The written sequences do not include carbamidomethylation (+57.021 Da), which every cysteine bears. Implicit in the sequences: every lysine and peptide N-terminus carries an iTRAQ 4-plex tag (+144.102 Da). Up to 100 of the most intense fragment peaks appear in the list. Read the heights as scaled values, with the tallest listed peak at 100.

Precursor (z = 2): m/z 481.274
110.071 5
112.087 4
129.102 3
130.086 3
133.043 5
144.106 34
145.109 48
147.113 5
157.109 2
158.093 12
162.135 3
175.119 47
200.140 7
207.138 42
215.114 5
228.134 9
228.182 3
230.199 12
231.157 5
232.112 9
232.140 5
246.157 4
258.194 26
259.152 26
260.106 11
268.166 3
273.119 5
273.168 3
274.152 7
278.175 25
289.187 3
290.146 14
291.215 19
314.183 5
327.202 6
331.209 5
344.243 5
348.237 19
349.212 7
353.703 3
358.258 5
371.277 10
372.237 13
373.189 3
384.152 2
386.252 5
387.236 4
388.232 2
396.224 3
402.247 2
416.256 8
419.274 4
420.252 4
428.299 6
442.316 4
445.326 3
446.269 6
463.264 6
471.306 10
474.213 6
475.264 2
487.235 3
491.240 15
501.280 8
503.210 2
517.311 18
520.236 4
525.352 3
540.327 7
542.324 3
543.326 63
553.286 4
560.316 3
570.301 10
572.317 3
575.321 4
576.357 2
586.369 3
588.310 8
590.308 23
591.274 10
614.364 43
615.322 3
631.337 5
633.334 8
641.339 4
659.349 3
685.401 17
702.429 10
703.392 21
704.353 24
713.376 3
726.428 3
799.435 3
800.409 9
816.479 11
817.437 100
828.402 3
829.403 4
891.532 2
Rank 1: NIVCVGR
Probability: 99%
Modifications: only the fixed ones
Intensity explained: 26%
Cleavages seen: 6 of 6
Protein's organism: Mus musculus
Residues whose order the peaks leave open: none
Annotation:
175.119	y1
232.140	y2
331.209	y3
491.240	y4
590.308	y5
703.392	y6
259.152	b1
372.237	b2
471.306	b3
631.337	b4
157.109	y1-H2O
158.093	y1-NH3
215.114	y2-NH3
314.183	y3-NH3
474.213	y4-NH3
713.376	b5-NH3
231.157	a1
344.243	a2
112.087	R-NH3 immonium
133.043	C(cam) immonium
145.109	whole tag

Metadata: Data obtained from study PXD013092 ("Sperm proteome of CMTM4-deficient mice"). Organism: Mus musculus. The sample: material: sperm; itraq mix: Cmtm4 knockout and wild type. The proteins were cleaved with trypsin. Instrument for these spectra: Q Exactive.